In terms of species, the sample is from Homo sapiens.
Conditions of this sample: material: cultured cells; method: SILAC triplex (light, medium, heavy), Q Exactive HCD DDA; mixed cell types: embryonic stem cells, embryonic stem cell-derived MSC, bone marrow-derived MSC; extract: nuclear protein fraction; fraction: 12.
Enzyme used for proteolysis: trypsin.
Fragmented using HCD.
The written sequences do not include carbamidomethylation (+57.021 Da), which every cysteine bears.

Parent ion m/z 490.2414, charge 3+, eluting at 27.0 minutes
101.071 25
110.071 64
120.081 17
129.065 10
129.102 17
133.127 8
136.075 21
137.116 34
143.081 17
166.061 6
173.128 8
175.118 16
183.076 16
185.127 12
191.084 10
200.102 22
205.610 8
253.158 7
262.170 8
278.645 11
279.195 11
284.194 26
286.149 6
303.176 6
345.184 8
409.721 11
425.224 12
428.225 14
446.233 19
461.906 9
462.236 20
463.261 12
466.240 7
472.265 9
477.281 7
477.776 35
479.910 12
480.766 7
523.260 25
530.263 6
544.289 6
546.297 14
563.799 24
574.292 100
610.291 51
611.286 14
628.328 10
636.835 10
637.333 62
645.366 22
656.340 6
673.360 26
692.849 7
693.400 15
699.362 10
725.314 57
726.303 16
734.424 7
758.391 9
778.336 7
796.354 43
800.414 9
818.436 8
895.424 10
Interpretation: RSTTQVADSGYQR (0.99)
Formula: C59H97N21O23; Theoretical neutral mass: 1467.7066 Da; Source protein: Exocyst complex component 4 (EXOC4, Q96A65)
Annotation: [(175.118, "y1"), (303.176, "y2"), (466.240, "y3"), (523.260, "y4"), (610.291, "y5"), (725.314, "y6"), (796.354, "y7"), (895.424, "y8"), (345.184, "b3"), (446.233, "b4"), (574.292, "b5"), (673.360, "b6"), (286.149, "y2-NH3"), (428.225, "b4-H2O"), (278.645, "b5-H2O++"), (546.297, "a5"), (645.366, "a6"), (101.071, "Imm-Q"), (136.075, "Imm-Y")]